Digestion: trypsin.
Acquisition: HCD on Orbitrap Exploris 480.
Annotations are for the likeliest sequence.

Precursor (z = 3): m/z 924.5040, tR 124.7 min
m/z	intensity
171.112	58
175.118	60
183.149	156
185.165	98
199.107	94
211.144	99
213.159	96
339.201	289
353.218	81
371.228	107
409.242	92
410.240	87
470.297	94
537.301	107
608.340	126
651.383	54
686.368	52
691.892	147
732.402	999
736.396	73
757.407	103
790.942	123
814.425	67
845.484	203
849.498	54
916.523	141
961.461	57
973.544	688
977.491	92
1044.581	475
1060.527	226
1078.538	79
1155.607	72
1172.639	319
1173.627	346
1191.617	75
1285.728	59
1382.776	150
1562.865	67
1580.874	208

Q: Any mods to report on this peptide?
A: No, nothing to report.

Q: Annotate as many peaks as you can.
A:
ion	m/z
y1 +R	175.118
y6	732.402
y7 +I	845.484
y8 +A	916.523
y9 +G	973.544
y10 +A	1044.581
y11 +Q	1172.639
y12 +I	1285.728
y13 +P	1382.776
y13 2+	691.892
y15 +PT	1580.874
y15 2+	790.942
b2 +VL	213.159
b4 +SA	371.228
b5 +V	470.297
b7 +TD	686.368
b8 +A	757.407
b9 +G	814.425
b10 +Y	977.491
b11 +T	1078.538
b12 +I	1191.617
y11-NH3	1155.607
y15-H2O	1562.865
b4-H2O	353.218
b11-H2O	1060.527
a2	185.165
AV internal	171.112
IP-CO internal	183.149
PT internal	199.107
IP internal	211.144
PIQ internal	339.201
IPTP internal	409.242
PIQA internal	410.240
PTPIQ internal	537.301
PTPIQA internal	608.340

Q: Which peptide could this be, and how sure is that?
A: VLSAVTDAGYTIPTPIQAGAIPFALER, secure, 99%

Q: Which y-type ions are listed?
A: y1, y6, y7, y8, y9, y10, y11, y12, y13 and y15.

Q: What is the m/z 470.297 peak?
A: For m/z 470.297, the assignment is b5: the first 5 residues (VLSAV), charge 1+.

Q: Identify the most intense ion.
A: m/z 732.402 corresponds to y6, i.e. the last 6 residues (PFALER), charge 1+.